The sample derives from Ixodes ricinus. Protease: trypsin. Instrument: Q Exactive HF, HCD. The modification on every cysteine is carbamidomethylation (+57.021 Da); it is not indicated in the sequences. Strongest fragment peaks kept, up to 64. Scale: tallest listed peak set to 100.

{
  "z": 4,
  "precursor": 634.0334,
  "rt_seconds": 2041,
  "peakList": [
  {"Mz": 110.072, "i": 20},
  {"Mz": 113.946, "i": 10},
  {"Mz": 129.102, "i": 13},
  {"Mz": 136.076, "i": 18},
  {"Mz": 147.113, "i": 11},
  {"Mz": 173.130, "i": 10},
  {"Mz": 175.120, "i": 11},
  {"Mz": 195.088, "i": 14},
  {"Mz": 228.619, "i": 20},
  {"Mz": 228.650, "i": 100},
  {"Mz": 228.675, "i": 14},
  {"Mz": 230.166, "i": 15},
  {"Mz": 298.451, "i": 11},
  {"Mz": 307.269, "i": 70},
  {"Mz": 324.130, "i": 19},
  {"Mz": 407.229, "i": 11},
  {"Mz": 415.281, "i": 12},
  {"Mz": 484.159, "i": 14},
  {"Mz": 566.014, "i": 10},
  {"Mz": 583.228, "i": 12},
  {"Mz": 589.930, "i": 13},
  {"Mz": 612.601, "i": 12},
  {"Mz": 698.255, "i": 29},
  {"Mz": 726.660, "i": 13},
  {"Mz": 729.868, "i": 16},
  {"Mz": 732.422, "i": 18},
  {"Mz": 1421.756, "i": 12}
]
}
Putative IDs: {"GHECVDCEAQETHTFVATSQVK": "90%"}
Calculated monoisotopic mass: 2532.1009 Da
Backbone bonds with an ion: 7 of 21
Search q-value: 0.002
Observed mass: 2532.104 Da
Annotation: b6+ (698.255), imm H (110.072), b3+ (324.130), y7+ (732.422), y13-NH3++ (729.868), b2+ (195.088), b4+ (484.159), y1-H2O+ (129.102), b5+ (583.228), y1+ (147.113)